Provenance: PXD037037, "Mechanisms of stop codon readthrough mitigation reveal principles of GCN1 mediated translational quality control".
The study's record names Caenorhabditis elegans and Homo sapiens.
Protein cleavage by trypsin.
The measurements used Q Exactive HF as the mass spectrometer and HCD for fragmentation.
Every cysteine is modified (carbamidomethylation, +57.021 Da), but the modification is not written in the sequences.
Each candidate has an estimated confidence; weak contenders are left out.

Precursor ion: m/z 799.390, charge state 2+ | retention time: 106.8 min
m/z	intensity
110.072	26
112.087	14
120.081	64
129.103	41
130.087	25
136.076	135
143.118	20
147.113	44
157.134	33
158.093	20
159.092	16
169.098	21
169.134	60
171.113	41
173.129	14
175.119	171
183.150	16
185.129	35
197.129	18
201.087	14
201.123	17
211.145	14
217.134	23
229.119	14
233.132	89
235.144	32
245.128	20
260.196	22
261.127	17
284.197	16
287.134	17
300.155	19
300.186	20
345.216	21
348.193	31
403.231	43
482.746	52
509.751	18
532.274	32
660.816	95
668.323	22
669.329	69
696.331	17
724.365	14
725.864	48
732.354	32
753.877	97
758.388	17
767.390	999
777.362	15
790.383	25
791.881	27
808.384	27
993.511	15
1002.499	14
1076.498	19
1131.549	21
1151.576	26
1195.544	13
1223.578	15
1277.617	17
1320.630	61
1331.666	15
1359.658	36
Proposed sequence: M(+15.99)LPFERFEEVER
ID confidence: firm, 99%
Intensity explained: 63%; Bond coverage: 7 of 11; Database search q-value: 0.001; Organism: Caenorhabditis elegans; Order not shown by the fragments: P3-E5, F7-E8, V10-E11
Peak annotations: {"Imm-R-NH3": 112.087, "Imm-F": 120.081, "y1-NH3+": 158.093, "y1+": 175.119, "b2-CH4SO+": 197.129, "a2+": 233.132, "b2+": 261.127, "y2-NH3+": 287.134, "y3+": 403.231, "y7++": 482.746, "y4+": 532.274, "y10-NH3++": 660.816, "y10++": 669.329, "y11++": 725.864, "prec-CH4SO++": 767.390, "y6+": 808.384, "b8-CH4SO+": 1002.499, "y8-NH3+": 1076.498, "b9-CH4SO+": 1131.549, "b9+": 1195.544, "y9-NH3+": 1223.578, "y10-NH3+": 1320.630, "b11-CH4SO+": 1359.658}